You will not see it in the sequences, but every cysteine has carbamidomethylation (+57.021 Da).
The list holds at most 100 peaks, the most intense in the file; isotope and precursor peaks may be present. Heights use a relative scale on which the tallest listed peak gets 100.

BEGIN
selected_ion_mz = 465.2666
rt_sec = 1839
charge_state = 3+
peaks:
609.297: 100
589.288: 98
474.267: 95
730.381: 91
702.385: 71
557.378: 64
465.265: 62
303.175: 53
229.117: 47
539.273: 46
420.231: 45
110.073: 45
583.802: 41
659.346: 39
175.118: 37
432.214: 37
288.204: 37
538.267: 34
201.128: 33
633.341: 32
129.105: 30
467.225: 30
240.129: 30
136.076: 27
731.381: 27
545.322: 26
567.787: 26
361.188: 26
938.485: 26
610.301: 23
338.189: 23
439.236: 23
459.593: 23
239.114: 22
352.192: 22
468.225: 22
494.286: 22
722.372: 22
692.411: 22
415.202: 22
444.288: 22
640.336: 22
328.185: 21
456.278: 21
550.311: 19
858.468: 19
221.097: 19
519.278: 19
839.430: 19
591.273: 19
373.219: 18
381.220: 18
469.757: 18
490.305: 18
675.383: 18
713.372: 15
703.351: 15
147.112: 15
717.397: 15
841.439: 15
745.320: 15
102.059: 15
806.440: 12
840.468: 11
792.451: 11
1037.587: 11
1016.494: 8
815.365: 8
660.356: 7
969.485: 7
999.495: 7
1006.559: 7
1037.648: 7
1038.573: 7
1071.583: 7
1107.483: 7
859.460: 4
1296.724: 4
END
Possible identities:
1. KVEVVHIDIADR (prob. 0.99)
PTMs: none | Calculated monoisotopic mass: 1392.7725 Da | Observed mass: 1392.778 Da | Order not fixed by the main ion series: A10-D11
Assigned peaks: 175.118 y1, 361.188 y3, 474.267 y4, 589.288 y5, 702.385 y6, 839.430 y7, 938.485 y8, 469.757 y8²⁺, 1037.587 y9, 519.278 y9²⁺, 583.802 y10²⁺, 633.341 y11²⁺, 456.278 b4, 692.411 b6, 675.383 b6-NH3, 338.189 b6-NH3²⁺, 459.593 precursor-NH3³⁺, 465.265 precursor³⁺, 328.185 internal VEV, 110.073 imm(H)

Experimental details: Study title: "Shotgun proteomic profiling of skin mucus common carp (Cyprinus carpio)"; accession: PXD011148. The biological source of the sample is Cyprinus carpio. Mucus solubilized in urea/thiourea/CHAPS lysis buffer, sonicated; 1D SDS-PAGE, silver staining, in-gel trypsin digestion; nano-LC on a 25 cm PepMap C18 column, TripleTOF 5600+ with IDA library runs and SWATH quantification. Sample conditions: material: skin mucus; treatment: Ichthyophthirius multifiliis exposure by cohabitation; time: 1 day post-exposure; group: exposed 1 day. Cleavage enzyme: trypsin. Acquisition was done on TripleTOF 5600.